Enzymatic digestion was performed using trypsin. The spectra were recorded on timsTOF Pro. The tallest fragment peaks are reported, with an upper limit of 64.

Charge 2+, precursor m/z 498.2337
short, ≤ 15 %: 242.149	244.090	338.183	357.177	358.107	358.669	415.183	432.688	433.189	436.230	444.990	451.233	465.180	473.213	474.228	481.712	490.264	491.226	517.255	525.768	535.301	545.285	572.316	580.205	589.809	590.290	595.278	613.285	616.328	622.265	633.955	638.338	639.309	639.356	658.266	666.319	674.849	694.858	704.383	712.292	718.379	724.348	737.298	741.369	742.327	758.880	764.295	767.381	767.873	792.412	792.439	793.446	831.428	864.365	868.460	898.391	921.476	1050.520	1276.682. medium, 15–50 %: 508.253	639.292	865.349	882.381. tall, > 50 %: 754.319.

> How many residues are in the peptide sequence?
8 residues long.

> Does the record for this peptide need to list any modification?
No modification to report.

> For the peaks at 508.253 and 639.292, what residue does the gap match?
Observed difference: 131.039. Matching residue: methionine (M). Residue mass: 131.040.

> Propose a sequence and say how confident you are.
LQDMGFER (99%)

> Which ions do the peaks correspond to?
b2+ 242.149; b3+ 357.177; y7-H2O++ 432.688; y7-H2O++ 13C 433.189; y3+ 451.233; int(MGFE) 465.180; y4-NH3+ 491.226; y4+ 508.253; y5-NH3+ 622.265; y5+ 639.292; y6-NH3+ 737.298; y6+ 754.319; y7-H2O+ 864.365; y7-NH3+ 865.349; y7+ 882.381

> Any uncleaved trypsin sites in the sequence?
Count: 0.

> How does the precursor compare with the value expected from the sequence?
theoretical_mz=498.2344; error=-1.4 ppm.

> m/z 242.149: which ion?
m/z 242.149 represents b2+, namely the first 2 residues (LQ), charge 1+.

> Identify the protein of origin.
UV excision repair protein RAD23 (EDS130_LOCUS26414, A0A814XUU5, Adineta ricciae), residues 357 to 364 (other genes whose proteins hold it: 9).